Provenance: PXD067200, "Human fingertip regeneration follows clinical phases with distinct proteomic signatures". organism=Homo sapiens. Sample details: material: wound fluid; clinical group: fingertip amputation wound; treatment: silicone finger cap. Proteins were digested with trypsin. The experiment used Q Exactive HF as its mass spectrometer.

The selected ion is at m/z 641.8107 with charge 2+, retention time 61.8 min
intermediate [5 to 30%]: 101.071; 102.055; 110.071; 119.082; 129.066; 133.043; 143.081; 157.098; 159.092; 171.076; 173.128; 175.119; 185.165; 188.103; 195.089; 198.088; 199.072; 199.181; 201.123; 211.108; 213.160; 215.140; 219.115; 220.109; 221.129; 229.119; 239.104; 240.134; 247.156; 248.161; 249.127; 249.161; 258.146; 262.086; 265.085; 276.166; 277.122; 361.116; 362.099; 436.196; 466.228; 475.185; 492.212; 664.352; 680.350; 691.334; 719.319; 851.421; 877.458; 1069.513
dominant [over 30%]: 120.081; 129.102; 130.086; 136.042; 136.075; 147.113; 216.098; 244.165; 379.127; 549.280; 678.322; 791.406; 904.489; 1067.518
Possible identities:
1. NTM[Dioxidation]ILEIC[Carbamidomethyl]TR 0.90
Modified residues: dioxidation on M3 and carbamidomethylation on C8 | Molecular formula: C51H91N15O19S2 | Intensity explained: 47% | Bonds covered: 8 of 9 | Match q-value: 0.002 | Source protein: Complement C3 (C3, P01024) | Order taken from the database: N1-T2
Interpreted peaks:
m/z 175.119: y1
m/z 276.166: y2
m/z 436.196: y3
m/z 549.280: y4
m/z 678.322: y5
m/z 791.406: y6
m/z 904.489: y7
m/z 1067.518: y8
m/z 216.098: b2
m/z 379.127: b3
m/z 492.212: b4
m/z 198.088: b2-18
m/z 199.072: b2-17
m/z 361.116: b3-18
m/z 362.099: b3-17
m/z 475.185: b4-17
m/z 188.103: a2
m/z 249.127: int M[Dioxidation]I-28
m/z 262.086: int C[Carbamidomethyl]T
m/z 265.085: int TM[Dioxidation]
m/z 277.122: int M[Dioxidation]I
m/z 102.055: immonium E
m/z 133.043: immonium C(cam)